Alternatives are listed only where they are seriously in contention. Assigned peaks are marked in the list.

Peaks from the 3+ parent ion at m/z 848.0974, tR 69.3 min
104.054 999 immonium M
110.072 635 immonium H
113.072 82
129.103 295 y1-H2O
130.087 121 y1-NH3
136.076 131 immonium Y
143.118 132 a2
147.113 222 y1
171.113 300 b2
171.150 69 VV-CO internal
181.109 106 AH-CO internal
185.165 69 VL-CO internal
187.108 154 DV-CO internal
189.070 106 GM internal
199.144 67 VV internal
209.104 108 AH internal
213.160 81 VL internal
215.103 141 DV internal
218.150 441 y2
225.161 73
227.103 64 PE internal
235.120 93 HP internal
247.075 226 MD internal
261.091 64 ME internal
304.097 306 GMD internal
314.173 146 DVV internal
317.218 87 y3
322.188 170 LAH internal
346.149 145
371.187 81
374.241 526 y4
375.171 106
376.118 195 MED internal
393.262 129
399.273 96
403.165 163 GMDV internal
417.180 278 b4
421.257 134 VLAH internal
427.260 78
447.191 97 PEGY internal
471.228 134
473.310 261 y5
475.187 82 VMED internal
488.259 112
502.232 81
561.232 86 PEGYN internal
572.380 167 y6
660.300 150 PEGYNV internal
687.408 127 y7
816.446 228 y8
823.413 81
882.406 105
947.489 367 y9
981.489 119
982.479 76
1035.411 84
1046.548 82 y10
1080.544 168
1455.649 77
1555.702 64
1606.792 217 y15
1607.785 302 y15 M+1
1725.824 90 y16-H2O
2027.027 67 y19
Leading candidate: LGMDVVLAHPEGYNVMEDVVGVAK
Confidence in the match: 0.99
Modifications: none; Protein match: Knotted carbamoyltransferase YgeW (ygeW, A0A0B7GWW4); Position in protein: 217-240; Measured neutral mass: 2541.270 Da; Residues whose order the peaks leave open: L1-G2, M3-D4, V6-H9, P10-N14

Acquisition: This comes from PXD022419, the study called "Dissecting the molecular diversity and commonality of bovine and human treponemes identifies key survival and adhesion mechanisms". Sample conditions: material: cell pellet. Enzyme used for proteolysis: trypsin. Recorded on Q Exactive.